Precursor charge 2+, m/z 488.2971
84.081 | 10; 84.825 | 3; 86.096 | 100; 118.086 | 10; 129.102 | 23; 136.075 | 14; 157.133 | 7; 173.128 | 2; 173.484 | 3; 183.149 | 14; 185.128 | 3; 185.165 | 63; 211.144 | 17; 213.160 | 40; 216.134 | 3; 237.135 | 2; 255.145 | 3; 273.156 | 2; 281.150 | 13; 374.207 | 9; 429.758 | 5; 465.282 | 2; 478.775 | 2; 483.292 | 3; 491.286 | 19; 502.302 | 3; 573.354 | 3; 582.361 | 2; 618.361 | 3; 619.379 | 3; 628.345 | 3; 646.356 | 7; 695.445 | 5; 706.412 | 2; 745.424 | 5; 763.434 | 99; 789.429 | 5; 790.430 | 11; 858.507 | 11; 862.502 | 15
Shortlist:
* IVGSKPLYV [0.99]
PTMs: none
Mass error: -0.4 ppm
Share of listed intensity explained: 85%
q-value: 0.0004
Protein match: Polyadenylate-binding protein 4 (PABPC4, Q13310)
Taxon: Homo sapiens
Observed mass: 974.580 Da
Ions assigned:
84.081 | 10 Imm-K-NH3; 84.825 | 3 ?; 86.096 | 100 Imm-L/I; 118.086 | 10 y1; 129.102 | 23 ?; 136.075 | 14 Imm-Y; 157.133 | 7 ?; 173.128 | 2 ?; 173.484 | 3 ?; 183.149 | 14 int PL-CO; 185.128 | 3 ?; 185.165 | 63 a2; 211.144 | 17 int PL; 213.160 | 40 b2; 216.134 | 3 int SK; 237.135 | 2 ?; 255.145 | 3 int GSK-H2O; 273.156 | 2 int GSK; 281.150 | 13 y2; 374.207 | 9 int PLY; 429.758 | 5 b8++; 465.282 | 2 ?; 478.775 | 2 ?; 483.292 | 3 ?; 491.286 | 19 y4; 502.302 | 3 int KPLY; 573.354 | 3 ?; 582.361 | 2 b6; 618.361 | 3 ?; 619.379 | 3 y5; 628.345 | 3 ?; 646.356 | 7 ?; 695.445 | 5 b7; 706.412 | 2 y6; 745.424 | 5 y7-H2O; 763.434 | 99 y7; 789.429 | 5 ?; 790.430 | 11 ?; 858.507 | 11 b8; 862.502 | 15 y8

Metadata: The sample was sourced from Homo sapiens. Experimental condition: run type: fraction series; strain: SK-N-MC expressing HLA-A*02:01; material: cells; health: Ewing sarcoma; treatment: interferon gamma; dose: 100 IU/mL; time: 24 h; extract: HLA class I peptides (bb7.2 immunoprecipitation); fraction: 8. Sample preparation did not include digestion with a protease. MS2 spectra: HCD, acquired on Orbitrap Fusion.